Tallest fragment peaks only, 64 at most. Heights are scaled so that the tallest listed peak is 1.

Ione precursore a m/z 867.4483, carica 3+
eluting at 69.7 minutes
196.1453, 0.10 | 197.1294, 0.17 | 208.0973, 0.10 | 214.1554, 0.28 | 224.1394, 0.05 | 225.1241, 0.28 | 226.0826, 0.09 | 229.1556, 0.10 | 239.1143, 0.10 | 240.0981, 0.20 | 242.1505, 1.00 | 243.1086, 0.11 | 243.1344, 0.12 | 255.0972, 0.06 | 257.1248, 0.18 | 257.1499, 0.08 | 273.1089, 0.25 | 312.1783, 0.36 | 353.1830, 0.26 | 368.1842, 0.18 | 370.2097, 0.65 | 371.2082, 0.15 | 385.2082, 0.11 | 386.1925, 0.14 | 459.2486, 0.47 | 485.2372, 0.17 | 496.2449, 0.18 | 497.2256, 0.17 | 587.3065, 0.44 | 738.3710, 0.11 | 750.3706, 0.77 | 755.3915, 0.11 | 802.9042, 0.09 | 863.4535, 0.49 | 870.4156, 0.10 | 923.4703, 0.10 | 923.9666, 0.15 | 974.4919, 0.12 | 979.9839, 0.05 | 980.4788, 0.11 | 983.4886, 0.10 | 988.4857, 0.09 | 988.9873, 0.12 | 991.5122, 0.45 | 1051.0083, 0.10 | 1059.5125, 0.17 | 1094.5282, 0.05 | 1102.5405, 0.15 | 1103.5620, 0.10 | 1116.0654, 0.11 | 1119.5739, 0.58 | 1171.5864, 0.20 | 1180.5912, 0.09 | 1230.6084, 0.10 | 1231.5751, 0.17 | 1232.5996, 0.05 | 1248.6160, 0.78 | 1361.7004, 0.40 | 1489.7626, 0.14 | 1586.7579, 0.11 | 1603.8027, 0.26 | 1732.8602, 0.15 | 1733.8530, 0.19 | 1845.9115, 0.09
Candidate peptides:
  IQQIE(me)ELENQLEQQLYQFHR, probability 0.45
  IQQIEE(me)LENQLEQQLYQFHR, probability 0.45
Same sequence; the site is what is uncertain.
Organism: Dictyostelium discoideum
Measured neutral mass: 2599.323 Da
Peak identities for the leading candidate:
196.1453, 0.10 [unassigned] | 197.1294, 0.17 [unassigned] | 208.0973, 0.10 [unassigned] | 214.1554, 0.28 [a2] | 224.1394, 0.05 [b2-H2O] | 225.1241, 0.28 [b2-NH3] | 226.0826, 0.09 [unassigned] | 229.1556, 0.10 [int(IE(me)-CO)] | 239.1143, 0.10 [unassigned] | 240.0981, 0.20 [unassigned] | 242.1505, 1.00 [b2] | 243.1086, 0.11 [int(NQ)] | 243.1344, 0.12 [int(EL)] | 255.0972, 0.06 [int(E(me)E-H2O)] | 257.1248, 0.18 [int(QQ)] | 257.1499, 0.08 [int(IE(me))] | 273.1089, 0.25 [int(E(me)E)] | 312.1783, 0.36 [y2] | 353.1830, 0.26 [b3-NH3] | 368.1842, 0.18 [int(IE(me)E-H2O)] | 370.2097, 0.65 [b3] | 371.2082, 0.15 [unassigned] | 385.2082, 0.11 [int(QIE(me))] | 386.1925, 0.14 [int(IE(me)E)] | 459.2486, 0.47 [y3] | 485.2372, 0.17 [int(LENQ)] | 496.2449, 0.18 [unassigned] | 497.2256, 0.17 [unassigned] | 587.3065, 0.44 [y4] | 738.3710, 0.11 [b6-NH3] | 750.3706, 0.77 [y5] | 755.3915, 0.11 [b6] | 802.9042, 0.09 [unassigned] | 863.4535, 0.49 [y6] | 870.4156, 0.10 [unassigned] | 923.4703, 0.10 [y14^2] | 923.9666, 0.15 [y14^2 M+1] | 974.4919, 0.12 [y7-NH3] | 979.9839, 0.05 [unassigned] | 980.4788, 0.11 [unassigned] | 983.4886, 0.10 [unassigned] | 988.4857, 0.09 [unassigned] | 988.9873, 0.12 [unassigned] | 991.5122, 0.45 [y7] | 1051.0083, 0.10 [y16-NH3^2] | 1059.5125, 0.17 [y16^2] | 1094.5282, 0.05 [b9-NH3] | 1102.5405, 0.15 [y8-NH3] | 1103.5620, 0.10 [unassigned] | 1116.0654, 0.11 [y17^2] | 1119.5739, 0.58 [y8] | 1171.5864, 0.20 [y18-NH3^2] | 1180.5912, 0.09 [unassigned] | 1230.6084, 0.10 [y9-H2O] | 1231.5751, 0.17 [unassigned] | 1232.5996, 0.05 [unassigned] | 1248.6160, 0.78 [y9] | 1361.7004, 0.40 [y10] | 1489.7626, 0.14 [y11] | 1586.7579, 0.11 [unassigned] | 1603.8027, 0.26 [y12] | 1732.8602, 0.15 [y13] | 1733.8530, 0.19 [y13 M+1] | 1845.9115, 0.09 [y14]

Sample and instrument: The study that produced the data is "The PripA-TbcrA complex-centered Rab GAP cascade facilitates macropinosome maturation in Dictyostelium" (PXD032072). The sample analysed here came from Dictyostelium discoideum. The study identifies the PripA-TbcrA complex acting as a Rab GAP cascade during macropinosome maturation in Dictyostelium. Proteins bound to PripA-GFP were pulled down with anti-GFP beads, separated by SDS-PAGE, and each lane was cut into three slices for LC-MS/MS. The digesting enzyme was trypsin. How were the spectra acquired? On Q Exactive, using HCD.